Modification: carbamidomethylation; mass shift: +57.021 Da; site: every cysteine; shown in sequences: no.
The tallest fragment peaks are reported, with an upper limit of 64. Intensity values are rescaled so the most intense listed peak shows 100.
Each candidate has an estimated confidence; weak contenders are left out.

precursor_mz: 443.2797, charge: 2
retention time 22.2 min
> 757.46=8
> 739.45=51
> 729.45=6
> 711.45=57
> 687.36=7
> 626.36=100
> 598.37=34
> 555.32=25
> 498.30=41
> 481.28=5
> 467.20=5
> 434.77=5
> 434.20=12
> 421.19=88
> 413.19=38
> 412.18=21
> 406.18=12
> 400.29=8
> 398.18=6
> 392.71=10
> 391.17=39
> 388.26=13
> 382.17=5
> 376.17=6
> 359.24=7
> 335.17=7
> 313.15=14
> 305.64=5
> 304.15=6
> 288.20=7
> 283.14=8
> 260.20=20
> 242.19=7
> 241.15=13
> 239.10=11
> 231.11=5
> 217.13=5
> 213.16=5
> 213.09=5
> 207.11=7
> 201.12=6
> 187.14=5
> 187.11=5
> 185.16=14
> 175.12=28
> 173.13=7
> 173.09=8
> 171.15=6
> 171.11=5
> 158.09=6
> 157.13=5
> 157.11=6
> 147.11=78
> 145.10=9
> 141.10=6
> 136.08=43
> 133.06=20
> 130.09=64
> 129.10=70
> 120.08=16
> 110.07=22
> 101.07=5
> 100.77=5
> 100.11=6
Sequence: RDLLGALK [speculative, 35%]; alternatively RLLDGALK [speculative, 20%]; alternatively RLIDGALK [speculative, 20%]; alternatively other [speculative, 25%]
Precursor neutral mass: 884.545 Da
Fragment ions, taking the likeliest candidate: y1-H2O+ 129.10 | y1-NH3+ 130.09 | y1+ 147.11 | y2-H2O+ 242.19 | y2+ 260.20 | y4+ 388.26 | prec-NH3++ 434.77 | b4-NH3+ 481.28 | b4+ 498.30 | b5+ 555.32 | a6+ 598.37 | b6+ 626.36 | a7+ 711.45 | y7+ 729.45 | b7+ 739.45

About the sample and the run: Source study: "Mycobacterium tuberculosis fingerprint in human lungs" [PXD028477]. Organisms in this study: Homo sapiens and Mycobacterium tuberculosis H37Rv. Recorded for this sample: material: exhaled breath condensate; extract: total protein, trypsin digest. Protein cleavage by trypsin. For these measurements the instrument was Q Exactive HF-X.